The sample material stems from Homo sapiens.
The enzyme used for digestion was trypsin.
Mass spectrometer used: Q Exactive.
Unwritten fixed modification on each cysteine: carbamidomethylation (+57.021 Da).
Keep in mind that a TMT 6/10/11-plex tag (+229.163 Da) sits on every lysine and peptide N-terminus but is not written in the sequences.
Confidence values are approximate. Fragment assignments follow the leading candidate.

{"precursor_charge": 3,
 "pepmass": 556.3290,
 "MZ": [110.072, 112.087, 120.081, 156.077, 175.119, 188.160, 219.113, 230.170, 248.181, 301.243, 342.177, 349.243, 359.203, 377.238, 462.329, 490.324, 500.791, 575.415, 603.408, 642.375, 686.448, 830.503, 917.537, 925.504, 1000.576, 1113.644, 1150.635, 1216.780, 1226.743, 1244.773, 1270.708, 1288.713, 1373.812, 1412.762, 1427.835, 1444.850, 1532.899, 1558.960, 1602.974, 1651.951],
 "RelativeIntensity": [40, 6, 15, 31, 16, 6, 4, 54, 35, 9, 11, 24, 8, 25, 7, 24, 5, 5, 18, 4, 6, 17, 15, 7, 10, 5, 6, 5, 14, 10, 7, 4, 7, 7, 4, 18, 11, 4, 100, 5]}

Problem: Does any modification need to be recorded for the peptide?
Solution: Yes, it has oxidation on M4.

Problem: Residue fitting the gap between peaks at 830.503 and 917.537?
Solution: It works out to 87.034, which fits serine (S) (residue mass 87.032).

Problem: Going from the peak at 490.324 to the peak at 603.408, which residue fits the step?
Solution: Gap of 113.084 observed, consistent with residue mass 113.084 for leucine or isoleucine (L/I).

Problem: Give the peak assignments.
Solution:
175.12 y1 +R
359.20 y3 +PS
830.50 y6 +GGK
917.54 y7 +S
377.24 b1 +F
490.32 b2 +L
603.41 b3 +L
342.18 y3-NH3
1000.58 y8-CH4SO
1226.74 y10-CH4SO
686.45 b4-CH4SO
1244.77 b8-CH4SO
349.24 a1
462.33 a2
575.42 a3
112.09 immonium R-NH3
120.08 immonium F
230.17 cleaved tag

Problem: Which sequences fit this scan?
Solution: FLLM(ox)SGGKPSR (confident, 99%)

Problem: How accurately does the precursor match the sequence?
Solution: The theoretical value, m/z 556.3287, yields a relative error of +0.6 ppm.

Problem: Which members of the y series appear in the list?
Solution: y1, y3, y6 and y7.